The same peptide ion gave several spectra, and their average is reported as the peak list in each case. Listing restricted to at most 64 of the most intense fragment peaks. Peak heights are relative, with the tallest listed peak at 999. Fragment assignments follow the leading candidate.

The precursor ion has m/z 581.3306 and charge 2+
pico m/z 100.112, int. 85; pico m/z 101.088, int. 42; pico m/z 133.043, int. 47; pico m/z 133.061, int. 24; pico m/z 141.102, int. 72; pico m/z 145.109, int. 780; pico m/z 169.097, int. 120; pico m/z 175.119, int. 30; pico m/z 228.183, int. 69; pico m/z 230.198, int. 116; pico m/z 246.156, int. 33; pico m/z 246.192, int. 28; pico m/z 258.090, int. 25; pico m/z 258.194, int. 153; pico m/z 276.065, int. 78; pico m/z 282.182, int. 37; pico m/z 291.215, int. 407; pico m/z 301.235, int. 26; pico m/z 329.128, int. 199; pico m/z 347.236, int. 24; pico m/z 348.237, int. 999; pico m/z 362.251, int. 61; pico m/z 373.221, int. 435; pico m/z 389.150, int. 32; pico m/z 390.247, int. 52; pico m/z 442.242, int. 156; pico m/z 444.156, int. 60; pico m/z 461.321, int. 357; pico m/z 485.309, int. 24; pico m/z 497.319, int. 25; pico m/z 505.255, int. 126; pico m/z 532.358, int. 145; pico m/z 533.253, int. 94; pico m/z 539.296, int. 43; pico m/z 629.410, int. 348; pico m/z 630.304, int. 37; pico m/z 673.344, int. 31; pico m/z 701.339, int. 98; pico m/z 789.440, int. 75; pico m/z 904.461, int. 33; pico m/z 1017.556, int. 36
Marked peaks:
* 133.043 = C(cam) immonium
* 141.102 = int(PA-28)
* 145.109 = tag ion
* 169.097 = int(PA)
* 230.198 = a1
* 258.090 = int(C[Carbamidomethyl]P)
* 258.194 = b1
* 276.065 = int(DC[Carbamidomethyl])
* 282.182 = int(PAI)
* 291.215 = y1
* 329.128 = int(C[Carbamidomethyl]PA)
* 348.237 = y2
* 373.221 = b2
* 444.156 = int(DC[Carbamidomethyl]PA)
* 461.321 = y3
* 505.255 = a3
* 532.358 = y4
* 533.253 = b3
* 629.410 = y5
* 630.304 = b4
* 673.344 = a5
* 701.339 = b5
* 789.440 = y6
* 904.461 = y7
Candidate: [iTRAQ4plex]-LDC[Carbamidomethyl]PAIGK[iTRAQ4plex] (confidence 99%)
Chemical formula: C45[13C]6H88N12[15N]2O14S; Calculated monoisotopic mass: 1160.6467 Da; Share of listed intensity explained: 86%; Taxon: Arabidopsis thaliana; Order not fixed by the main ion series: none

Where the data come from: Species: Arabidopsis thaliana. Fragmentation type: HCD.